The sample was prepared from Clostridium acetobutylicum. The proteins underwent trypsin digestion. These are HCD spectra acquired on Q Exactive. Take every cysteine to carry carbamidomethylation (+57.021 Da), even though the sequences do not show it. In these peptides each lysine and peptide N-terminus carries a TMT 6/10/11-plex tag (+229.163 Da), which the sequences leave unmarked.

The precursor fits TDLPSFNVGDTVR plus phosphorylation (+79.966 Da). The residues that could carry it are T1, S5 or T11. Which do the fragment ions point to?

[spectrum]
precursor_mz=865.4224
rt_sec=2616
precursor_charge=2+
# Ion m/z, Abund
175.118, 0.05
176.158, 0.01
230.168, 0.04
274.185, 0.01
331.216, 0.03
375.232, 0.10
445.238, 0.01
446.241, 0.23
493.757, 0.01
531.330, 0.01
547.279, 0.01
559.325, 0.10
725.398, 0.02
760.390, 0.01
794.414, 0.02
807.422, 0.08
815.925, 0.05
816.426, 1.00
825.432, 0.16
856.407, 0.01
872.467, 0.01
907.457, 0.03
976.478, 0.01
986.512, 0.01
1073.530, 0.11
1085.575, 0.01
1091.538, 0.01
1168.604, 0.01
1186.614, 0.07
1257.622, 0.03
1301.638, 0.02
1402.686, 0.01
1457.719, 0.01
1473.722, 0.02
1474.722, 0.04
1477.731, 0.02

Evidence: b1 at 331.216, b2 at 446.241 and b3 at 559.325. Fits S5. Does not fit T1. y3 at 375.232, y5 at 547.279 and y8 at 907.457: consistent with S5, not with T11. So it is S5: TDLPS(ph)FNVGDTVR.

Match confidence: very high
Fragment assignments: 175.118 [y1], 230.168 [tag ion], 274.185 [y2], 331.216 [b1], 375.232 [y3], 446.241 [b2], 531.330 [a3], 547.279 [y5], 559.325 [b3], 725.398 [b5-H3PO4], 760.390 [y7], 816.426 [p-H3PO4 2+], 856.407 [p-H2O 2+], 872.467 [b6-H3PO4], 907.457 [y8], 976.478 [y9-H3PO4], 986.512 [b7-H3PO4], 1073.530 [y10-H3PO4], 1085.575 [b8-H3PO4], 1186.614 [y11-H3PO4], 1257.622 [b10-H3PO4], 1301.638 [y12-H3PO4]